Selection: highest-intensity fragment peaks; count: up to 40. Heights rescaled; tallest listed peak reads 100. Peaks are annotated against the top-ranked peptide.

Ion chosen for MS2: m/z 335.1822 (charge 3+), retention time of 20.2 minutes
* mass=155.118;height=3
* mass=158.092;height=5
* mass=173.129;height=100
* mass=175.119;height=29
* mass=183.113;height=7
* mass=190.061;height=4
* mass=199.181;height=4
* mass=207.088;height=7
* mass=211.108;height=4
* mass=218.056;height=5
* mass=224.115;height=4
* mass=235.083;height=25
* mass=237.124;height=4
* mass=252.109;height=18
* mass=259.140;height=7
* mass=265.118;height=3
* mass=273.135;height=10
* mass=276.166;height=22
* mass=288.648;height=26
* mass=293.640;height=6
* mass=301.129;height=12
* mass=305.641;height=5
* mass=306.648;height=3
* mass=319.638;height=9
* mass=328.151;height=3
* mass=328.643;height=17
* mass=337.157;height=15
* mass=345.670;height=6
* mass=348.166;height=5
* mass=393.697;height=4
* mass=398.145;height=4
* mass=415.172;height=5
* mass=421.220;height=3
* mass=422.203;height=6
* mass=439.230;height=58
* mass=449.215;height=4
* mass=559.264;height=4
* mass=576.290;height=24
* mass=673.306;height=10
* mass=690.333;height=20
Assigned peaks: 175.119 (y1); 276.166 (y2); 439.230 (y3); 576.290 (y4); 288.648 (y4^2); 690.333 (y5); 345.670 (y5^2); 158.092 (y1-NH3); 259.140 (y2-NH3); 421.220 (y3-H2O); 422.203 (y3-NH3); 559.264 (y4-NH3); 673.306 (y5-NH3); 337.157 (y5-NH3^2); 393.697 (y6-NH3^2); 183.113 (b2-H2O); 173.129 (a2); 224.115 (internal NH-CO); 237.124 (internal YT-CO); 252.109 (internal NH); 265.118 (internal YT); 273.135 (internal HY-CO); 301.129 (internal HY); 415.172 (internal NHY)
Sequence: SIINHYTR (firm)
Monoisotopic mass: 1002.5247 Da; Error: +0.1 ppm; Explained intensity: 79%; Bond coverage: 5 of 7; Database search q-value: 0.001; Source protein: Lon protease (lon, Q180E4); Residues: 537-544; Measured neutral mass: 1002.525 Da; Residues whose order the peaks leave open: S1-I3

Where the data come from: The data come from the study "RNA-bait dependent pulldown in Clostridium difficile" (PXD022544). The biological material was derived from Clostridioides difficile 630. Sample details: strain: 630; material: cell lysate; extract: RNA-bait pull-down eluate (streptavidin beads). Proteins were subjected to digestion with trypsin. Spectra were acquired by HCD fragmentation; the instrument was Orbitrap Fusion.